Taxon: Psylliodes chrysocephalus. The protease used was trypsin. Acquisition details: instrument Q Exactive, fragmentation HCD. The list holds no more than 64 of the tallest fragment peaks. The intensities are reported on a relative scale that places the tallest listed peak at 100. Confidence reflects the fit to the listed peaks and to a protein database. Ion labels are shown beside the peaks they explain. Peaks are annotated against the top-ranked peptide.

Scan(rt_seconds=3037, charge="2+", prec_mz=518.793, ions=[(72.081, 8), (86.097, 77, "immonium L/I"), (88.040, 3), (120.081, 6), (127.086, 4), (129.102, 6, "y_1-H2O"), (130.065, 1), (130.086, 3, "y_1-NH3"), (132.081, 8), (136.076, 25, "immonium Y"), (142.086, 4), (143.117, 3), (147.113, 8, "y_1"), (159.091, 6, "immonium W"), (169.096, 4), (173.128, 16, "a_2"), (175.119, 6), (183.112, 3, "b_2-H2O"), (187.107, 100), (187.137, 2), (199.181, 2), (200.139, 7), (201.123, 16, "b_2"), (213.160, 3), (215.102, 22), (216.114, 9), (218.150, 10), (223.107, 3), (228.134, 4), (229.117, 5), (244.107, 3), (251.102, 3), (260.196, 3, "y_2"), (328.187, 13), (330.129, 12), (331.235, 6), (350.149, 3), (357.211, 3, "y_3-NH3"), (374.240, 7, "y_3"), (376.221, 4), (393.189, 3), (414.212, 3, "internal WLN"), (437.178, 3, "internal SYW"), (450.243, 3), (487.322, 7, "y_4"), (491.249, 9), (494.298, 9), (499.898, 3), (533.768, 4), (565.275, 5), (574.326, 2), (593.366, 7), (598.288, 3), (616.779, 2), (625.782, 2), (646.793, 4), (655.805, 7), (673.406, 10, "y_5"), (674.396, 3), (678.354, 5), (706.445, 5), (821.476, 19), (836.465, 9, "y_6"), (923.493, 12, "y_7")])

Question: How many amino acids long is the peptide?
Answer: It contains 8 residues.

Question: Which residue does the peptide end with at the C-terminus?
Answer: Residue: lysine (K).

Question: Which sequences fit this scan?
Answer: {"ISYWLNLK": "99%"}

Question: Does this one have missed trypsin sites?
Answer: None.

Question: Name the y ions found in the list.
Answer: y1, y2, y3, y4, y5, y6 and y7.

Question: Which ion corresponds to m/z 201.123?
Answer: The ion observed at m/z 201.123 is b_2. It represents the first 2 residues (IS), charge 1+.

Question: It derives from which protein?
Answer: Uncharacterized protein (PSYICH_LOCUS14928, A0A9P0GMS7), residues 141 to 148.